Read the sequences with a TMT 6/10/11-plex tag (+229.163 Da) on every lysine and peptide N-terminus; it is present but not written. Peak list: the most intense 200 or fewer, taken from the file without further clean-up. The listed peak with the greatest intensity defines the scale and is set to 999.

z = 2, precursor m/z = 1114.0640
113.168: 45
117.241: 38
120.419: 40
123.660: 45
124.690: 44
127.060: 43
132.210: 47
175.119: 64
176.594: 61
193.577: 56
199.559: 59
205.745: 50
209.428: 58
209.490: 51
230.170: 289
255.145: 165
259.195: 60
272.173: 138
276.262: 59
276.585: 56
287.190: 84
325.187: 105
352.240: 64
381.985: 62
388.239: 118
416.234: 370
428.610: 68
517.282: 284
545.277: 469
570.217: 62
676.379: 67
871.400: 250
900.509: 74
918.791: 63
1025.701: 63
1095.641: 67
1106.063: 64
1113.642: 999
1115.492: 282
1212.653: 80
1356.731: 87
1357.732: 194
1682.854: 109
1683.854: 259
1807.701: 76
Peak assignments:
y1 175.119
y2 272.173
y6 676.379
y12 1356.731
y16 1682.854
b1 287.190
b2 416.234
b3 545.277
b7 871.400
y2-NH3 255.145
y10-H2O 1095.641
a1 259.195
a2 388.239
a3 517.282
int. PVQ 325.187
int. PGGDQD 570.217
cleaved tag 230.170
Top candidate: GEEPGGDQDPVQLLSGFPR, fairly confident
Molecular formula: C94[13C]4H152N25[15N]O33
Precursor mass error: +0.7 ppm
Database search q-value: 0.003
Protein: UBX domain-containing protein 1 (UBXN1, A0A8I3RW88)
Taxon: Canis lupus
Measured neutral mass: 2226.113 Da
Residues the ladder does not order: P4-D7, Q8-L13, L14-F17

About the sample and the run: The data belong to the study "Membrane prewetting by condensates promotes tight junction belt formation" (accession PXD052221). Sample source (organism): Canis lupus familiaris. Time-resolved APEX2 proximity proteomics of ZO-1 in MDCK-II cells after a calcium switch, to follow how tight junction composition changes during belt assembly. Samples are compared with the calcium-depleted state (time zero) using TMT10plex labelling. Experimental condition: strain: MDCK-II. Proteins were cut into peptides with trypsin. Note that the instrument was Orbitrap Fusion Lumos.